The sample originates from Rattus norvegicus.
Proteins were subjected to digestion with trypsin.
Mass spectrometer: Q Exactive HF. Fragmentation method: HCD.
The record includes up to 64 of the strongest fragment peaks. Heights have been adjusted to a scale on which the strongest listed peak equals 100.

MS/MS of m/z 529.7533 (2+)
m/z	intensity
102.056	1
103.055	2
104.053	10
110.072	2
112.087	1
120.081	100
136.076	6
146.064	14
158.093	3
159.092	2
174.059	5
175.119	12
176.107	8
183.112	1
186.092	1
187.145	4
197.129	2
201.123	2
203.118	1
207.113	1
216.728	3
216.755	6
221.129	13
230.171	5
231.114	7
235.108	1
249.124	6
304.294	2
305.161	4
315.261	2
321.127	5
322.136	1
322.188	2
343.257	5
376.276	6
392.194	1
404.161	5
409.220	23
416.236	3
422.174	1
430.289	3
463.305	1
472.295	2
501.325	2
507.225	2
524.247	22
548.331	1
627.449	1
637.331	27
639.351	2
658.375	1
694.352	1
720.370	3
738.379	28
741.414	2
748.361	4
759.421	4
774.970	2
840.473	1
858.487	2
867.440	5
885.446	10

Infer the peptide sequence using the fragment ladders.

Converting the precursor at m/z 529.7533 (2+) to neutral mass gives 1057.492 Da.

y ladder from the C-terminus, baseline water + proton = 19.018:
y1 175.119: +156.101 = R
y2 322.188: +147.069 = F
y3 409.220: +87.032 = S
y4 524.247: +115.027 = D
y5 637.331: +113.084 = L/I
y6 738.379: +101.048 = T
y7 885.446: +147.067 = F
Final y -> MH+: 173.05 = M with the terminal +42.01

b ions read from the N-terminal end; the starting point is a proton (1.007):
b1 174.059: +173.052 = M with the terminal +42.01
b2 321.127: +147.068 = F
b3 422.174: +101.047 = T

matched_peptide = [Acetyl]-MFTLDSFR; calculated_mass = 1057.490 Da. The steps do not tell L from I, so the letters chosen there are not shown by the ladders.

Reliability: firm
Annotation:
ion	m/z
Imm-M	104.05
Imm-R-NH3	112.09
Imm-F	120.08
a1	146.06
y1-NH3	158.09
b1	174.06
y1	175.12
SF-CO internal	207.11
FT-CO internal	221.13
FT-H2O internal	231.11
SF internal	235.11
FT internal	249.12
y2-NH3	305.16
b2	321.13
y2	322.19
y3-NH3	392.19
b3-H2O	404.16
y3	409.22
b3	422.17
y4-NH3	507.23
y4	524.25
y5	637.33
y6-H2O	720.37
y6	738.38
y7-H2O	867.44
y7	885.45